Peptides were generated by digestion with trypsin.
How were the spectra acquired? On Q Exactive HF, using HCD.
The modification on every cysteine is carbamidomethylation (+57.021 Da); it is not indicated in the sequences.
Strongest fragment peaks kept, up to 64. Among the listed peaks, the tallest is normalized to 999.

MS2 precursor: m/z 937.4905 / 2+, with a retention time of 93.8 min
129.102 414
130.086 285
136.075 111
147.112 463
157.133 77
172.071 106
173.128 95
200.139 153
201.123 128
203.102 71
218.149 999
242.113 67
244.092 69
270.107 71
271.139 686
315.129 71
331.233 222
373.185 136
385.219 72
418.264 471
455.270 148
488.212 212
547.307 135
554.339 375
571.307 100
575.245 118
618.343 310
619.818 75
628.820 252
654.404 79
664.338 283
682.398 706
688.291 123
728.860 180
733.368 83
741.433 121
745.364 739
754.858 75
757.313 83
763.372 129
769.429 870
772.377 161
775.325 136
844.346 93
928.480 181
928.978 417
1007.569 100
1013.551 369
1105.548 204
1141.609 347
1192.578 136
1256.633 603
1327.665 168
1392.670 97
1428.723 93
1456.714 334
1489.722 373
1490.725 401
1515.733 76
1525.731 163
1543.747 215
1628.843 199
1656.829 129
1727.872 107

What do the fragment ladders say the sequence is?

The precursor's neutral mass is 1872.966 Da, given m/z 937.4905 and charge 2+.

y ions in order from the C-terminus, measured from water plus a proton (19.018):
y1 147.112: +128.094 = K
y2 218.149: +71.037 = A
y3 331.233: +113.084 = L/I
y4 418.264: +87.031 = S
y5 547.307: +129.043 = E
y6 618.343: +71.036 = A
y7 733.368: +115.025 = D
y ion 1105.548: +372.180 = residues not identified by this step
y ion 1192.578: +87.030 = S
Last y ion to MH+: 681.40 = residues not identified by this step

b series | from N-terminus | start H+ (1.007):
b ion 455.270: +454.263 = residues not identified by this step
b ion 554.339: +99.069 = V
b ion 682.398: +128.059 = Q
b ion 769.429: +87.031 = S
b ion 1013.551: +244.122 = a gap consistent with F + P, or L/I + M
b ion 1141.609: +128.058 = Q
b ion 1256.633: +115.024 = D
b ion 1327.665: +71.032 = A
b ion 1456.714: +129.049 = E
b ion 1543.747: +87.033 = S
b ion 1656.829: +113.082 = L/I
b ion 1727.872: +71.043 = A
Delta (MH+ - H2O - last b): 128.09 = K

Together the steps give (454.263 Da)VQS(244.122 Da)QDAESLAK, with each open stretch written as its mass. I and L are not distinguished.

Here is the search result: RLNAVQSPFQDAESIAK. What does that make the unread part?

454.263 Da is RLNA, whose residues add up to 454.265.
244.122 Da is PF, whose residues add up to 244.121.
Calculated mass 1872.969 Da; observed 1872.966 Da.

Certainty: 99%
Marked peaks:
147.11 → y1 +K
218.15 → y2 +A
331.23 → y3 +I
418.26 → y4 +S
547.31 → y5 +E
618.34 → y6 +A
733.37 → y7 +D
1105.55 → y10 +PFQ
1192.58 → y11 +S
455.27 → b4
554.34 → b5 +V
682.40 → b6 +Q
769.43 → b7 +S
1013.55 → b9 +PF
1141.61 → b10 +Q
571.31 → b10^2
1256.63 → b11 +D
628.82 → b11^2
1327.67 → b12 +A
664.34 → b12^2
1456.71 → b13 +E
728.86 → b13^2
1543.75 → b14 +S
772.38 → b14^2
1656.83 → b15 +I
1727.87 → b16 +A
129.10 → y1-H2O
130.09 → y1-NH3
200.14 → y2-H2O
201.12 → y2-NH3
619.82 → b11-H2O^2
1525.73 → b14-H2O
763.37 → b14-H2O^2
654.40 → a6
741.43 → a7
1428.72 → a13
1628.84 → a15
928.48 → parent-H2O^2
928.98 → parent-NH3^2
244.09 → internal-QD
315.13 → internal-QDA
373.19 → internal-PFQ
488.21 → internal-PFQD
688.29 → internal-PFQDAE